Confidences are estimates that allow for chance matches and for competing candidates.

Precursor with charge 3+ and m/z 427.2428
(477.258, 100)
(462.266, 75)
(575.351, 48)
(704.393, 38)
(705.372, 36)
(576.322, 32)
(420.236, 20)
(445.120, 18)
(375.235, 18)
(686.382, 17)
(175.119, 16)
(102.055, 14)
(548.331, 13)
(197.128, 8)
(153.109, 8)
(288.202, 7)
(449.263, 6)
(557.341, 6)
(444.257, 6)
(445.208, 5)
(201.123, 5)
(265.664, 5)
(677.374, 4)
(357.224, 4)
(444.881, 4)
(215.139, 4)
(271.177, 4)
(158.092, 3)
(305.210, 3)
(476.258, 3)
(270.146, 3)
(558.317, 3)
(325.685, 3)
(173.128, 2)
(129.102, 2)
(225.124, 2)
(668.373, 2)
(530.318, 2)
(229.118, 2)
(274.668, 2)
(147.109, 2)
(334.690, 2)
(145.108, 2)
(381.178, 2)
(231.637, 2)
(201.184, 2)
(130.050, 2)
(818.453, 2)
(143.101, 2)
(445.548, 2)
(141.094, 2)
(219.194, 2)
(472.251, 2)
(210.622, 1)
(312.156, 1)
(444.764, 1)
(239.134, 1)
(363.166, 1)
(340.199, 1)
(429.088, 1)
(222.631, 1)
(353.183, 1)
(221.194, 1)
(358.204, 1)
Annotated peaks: 477.258 [b_2], 462.266 [y_4], 575.351 [y_5], 704.393 [y_6], 705.372 [b_4], 420.236 [b_1], 375.235 [y_3], 686.382 [y_6-H2O], 175.119 [y_1], 102.055 [immonium E], 548.331 [a_3], 288.202 [y_2], 449.263 [a_2], 557.341 [y_5-H2O], 444.257 [y_4-H2O], 201.123 [LS internal], 677.374 [a_4], 357.224 [y_3-H2O], 271.177 [y_2-NH3], 158.092 [y_1-NH3], 305.210 [whole tag], 558.317 [b_3-H2O], 173.128 [LS-CO internal], 229.118 [VE internal], 231.637 [y_4++], 818.453 [b_5], 222.631 [y_4-H2O++], 358.204 [y_3-NH3]
Best candidate: [iTRAQ8plex]-N[Deamidated]GVELSSLR
Certainty: 0.99
Monoisotopic mass: 1278.7086 Da | Matched intensity: 77% | From protein: GRIP1-associated protein 1 (Gripap1, Q9JHZ4) | Location: 34-42 | Neutral mass: 1278.707 Da | Order taken from the database: none

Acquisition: Species: Rattus rattus. The sample: material: INS-1E insulinoma cells; strain: INS-1E. Protein digestion was performed with trypsin. Instrument = LTQ Orbitrap Velos; fragmentation = HCD.